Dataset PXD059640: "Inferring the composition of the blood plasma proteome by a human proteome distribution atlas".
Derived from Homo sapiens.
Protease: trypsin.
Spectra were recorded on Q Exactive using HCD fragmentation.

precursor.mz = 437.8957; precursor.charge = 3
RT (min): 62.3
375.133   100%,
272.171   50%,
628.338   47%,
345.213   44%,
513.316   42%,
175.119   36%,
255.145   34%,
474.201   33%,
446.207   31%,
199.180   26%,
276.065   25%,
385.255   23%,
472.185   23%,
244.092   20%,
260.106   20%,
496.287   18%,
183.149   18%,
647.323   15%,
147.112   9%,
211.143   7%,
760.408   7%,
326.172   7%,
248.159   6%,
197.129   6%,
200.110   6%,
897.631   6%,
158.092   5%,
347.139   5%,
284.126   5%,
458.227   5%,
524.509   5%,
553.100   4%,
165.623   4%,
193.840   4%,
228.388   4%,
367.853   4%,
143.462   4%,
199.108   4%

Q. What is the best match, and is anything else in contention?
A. VC(+57.02)DVPLDQLPR
Reliability: very strong

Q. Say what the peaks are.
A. {"158.092": "y1-NH3", "175.119": "y1", "183.149": "int. PL-CO", "197.129": "int. VP", "211.143": "int. PL", "244.092": "int. DQ", "255.145": "y2-NH3", "260.106": "b2", "272.171": "y2", "276.065": "int. C(+57.02)D", "326.172": "int. PLD", "347.139": "a3", "375.133": "b3", "385.255": "y3", "446.207": "a4", "472.185": "int. C(+57.02)DVP", "474.201": "b4", "496.287": "y4-NH3", "513.316": "y4", "628.338": "y5"}

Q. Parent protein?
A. Bisphosphoglycerate mutase (BPGM, P07738), residues 144 to 154.

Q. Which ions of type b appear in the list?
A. b2, b3 and b4.

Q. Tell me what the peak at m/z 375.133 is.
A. m/z 375.133 is labelled b3, which refers to the first 3 residues (VCD), charge 1+.

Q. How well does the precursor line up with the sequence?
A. Computed m/z 437.8957, giving 0.0 ppm error.